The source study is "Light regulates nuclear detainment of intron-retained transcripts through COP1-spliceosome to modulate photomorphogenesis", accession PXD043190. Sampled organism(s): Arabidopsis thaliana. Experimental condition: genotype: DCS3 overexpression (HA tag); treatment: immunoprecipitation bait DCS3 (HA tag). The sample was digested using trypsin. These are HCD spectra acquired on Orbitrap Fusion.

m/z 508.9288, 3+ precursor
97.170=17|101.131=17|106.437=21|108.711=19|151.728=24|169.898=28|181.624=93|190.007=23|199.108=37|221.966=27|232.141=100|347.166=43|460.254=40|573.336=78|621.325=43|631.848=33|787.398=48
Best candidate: TPPPDLPSM[+15.9949]LLDGR (90%)
Modified residues: oxidation on M9
Formula: C66H109N17O22S
Calculated monoisotopic mass: 1523.7654 Da
Precursor error: -0.5 ppm
Matched intensity: 56%
Cleavages seen: 6 of 13
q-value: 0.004
What each peak is:
b2+ 199.108
y2+ 232.141
y3+ 347.166
y4+ 460.254
y5+ 573.336
b6+ 621.325
b8-H2O+ 787.398